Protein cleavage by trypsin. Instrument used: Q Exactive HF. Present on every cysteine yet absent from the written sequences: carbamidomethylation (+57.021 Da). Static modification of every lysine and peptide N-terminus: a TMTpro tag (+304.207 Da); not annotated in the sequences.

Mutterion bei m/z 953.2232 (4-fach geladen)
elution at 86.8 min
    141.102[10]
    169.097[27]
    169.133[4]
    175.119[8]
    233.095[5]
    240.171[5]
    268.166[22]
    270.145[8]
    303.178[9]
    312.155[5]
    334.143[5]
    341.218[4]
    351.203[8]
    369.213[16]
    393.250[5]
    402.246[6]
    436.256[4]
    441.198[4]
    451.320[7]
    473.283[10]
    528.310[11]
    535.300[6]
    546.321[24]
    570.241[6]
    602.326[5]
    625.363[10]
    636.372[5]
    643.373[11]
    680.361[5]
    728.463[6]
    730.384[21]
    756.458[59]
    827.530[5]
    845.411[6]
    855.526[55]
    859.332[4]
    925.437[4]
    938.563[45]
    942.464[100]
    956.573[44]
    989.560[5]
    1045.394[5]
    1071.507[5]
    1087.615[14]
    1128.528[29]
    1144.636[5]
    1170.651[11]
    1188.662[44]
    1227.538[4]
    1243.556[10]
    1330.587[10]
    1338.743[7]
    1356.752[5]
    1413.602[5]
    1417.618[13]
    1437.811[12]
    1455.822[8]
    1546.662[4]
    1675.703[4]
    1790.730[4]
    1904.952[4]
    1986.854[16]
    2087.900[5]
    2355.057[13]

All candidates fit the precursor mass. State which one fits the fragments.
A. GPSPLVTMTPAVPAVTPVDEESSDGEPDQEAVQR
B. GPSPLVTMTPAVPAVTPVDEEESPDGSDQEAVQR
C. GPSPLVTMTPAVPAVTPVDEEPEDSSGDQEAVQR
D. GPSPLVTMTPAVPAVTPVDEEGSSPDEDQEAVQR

The answer is A. Count of matched b and y ions: 28 for A, 23 for B, 23 for C and 23 for D.

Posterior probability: 99%
Fragment assignments: 175.119 [y1], 303.178 [y2], 402.246 [y3], 473.283 [y4], 602.326 [y5], 730.384 [y6], 845.411 [y7], 942.464 [y8], 1071.507 [y9], 1128.528 [y10], 1243.556 [y11], 1330.587 [y12], 1417.618 [y13], 1546.662 [y14], 1675.703 [y15], 1790.730 [y16], 1986.854 [y18], 2087.900 [y19], 2355.057 [y22], 546.321 [b3], 643.373 [b4], 756.458 [b5], 855.526 [b6], 956.573 [b7], 1087.615 [b8], 1188.662 [b9], 1356.752 [b11], 1455.822 [b12], 925.437 [y8-NH3], 528.310 [b3-H2O], 625.363 [b4-H2O], 938.563 [b7-H2O], 1170.651 [b9-H2O], 1338.743 [b11-H2O], 1437.811 [b12-H2O], 728.463 [a5], 827.530 [a6], 141.102 [internal PA-CO], 169.097 [internal PA], 233.095 [internal TM], 268.166 [internal PAV], 270.145 [internal TPA], 312.155 [internal PVD], 334.143 [internal TMT], 369.213 [internal TPAV], 436.256 [internal PAVPA], 441.198 [internal PVDE], 570.241 [internal PVDEE]